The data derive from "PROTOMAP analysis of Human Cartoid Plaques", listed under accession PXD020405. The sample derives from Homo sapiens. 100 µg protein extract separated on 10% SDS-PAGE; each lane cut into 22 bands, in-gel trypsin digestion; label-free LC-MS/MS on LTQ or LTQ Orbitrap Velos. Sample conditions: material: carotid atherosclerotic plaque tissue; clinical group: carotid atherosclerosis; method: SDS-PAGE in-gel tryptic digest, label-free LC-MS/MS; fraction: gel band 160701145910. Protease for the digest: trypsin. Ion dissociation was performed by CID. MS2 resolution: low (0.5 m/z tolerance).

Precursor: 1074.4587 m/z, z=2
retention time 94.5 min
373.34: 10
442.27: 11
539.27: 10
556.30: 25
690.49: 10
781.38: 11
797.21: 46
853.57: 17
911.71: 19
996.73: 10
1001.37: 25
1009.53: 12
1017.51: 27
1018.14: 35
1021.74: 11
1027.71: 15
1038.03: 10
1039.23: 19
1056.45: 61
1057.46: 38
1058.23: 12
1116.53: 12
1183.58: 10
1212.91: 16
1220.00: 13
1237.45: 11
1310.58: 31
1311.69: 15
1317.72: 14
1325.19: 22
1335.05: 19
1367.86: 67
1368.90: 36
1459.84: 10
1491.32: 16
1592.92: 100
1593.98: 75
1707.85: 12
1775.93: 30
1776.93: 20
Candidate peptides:
1. NPDNDPQGPWC(+71.04)YTTDPEK (90%)
Chemical formula: C92H130N24O34S
Bond coverage: 10 of 17
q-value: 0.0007
Source protein: Plasminogen (PLG, P00747)
Position in protein: 154-171
Species: Homo sapiens
Observed mass: 2146.903 Da
Order not shown by the fragments: P2-D3, P6-Q7, P9-W10, T13-D15, P16-K18
Identified fragments:
373.34  y3
690.49  y6
853.57  y7
1027.71  y8
1310.58  y10
1367.86  y11
1592.92  y13
797.21  y13^2+
1707.85  y14
911.71  y15^2+
1017.51  y17^2+
556.30  b5
781.38  b7
1775.93  b15
1009.53  y8-18
539.27  b5-17
1311.69  y10 M+1
1368.90  y11 M+1
1593.98  y13 M+1
1776.93  b15 M+1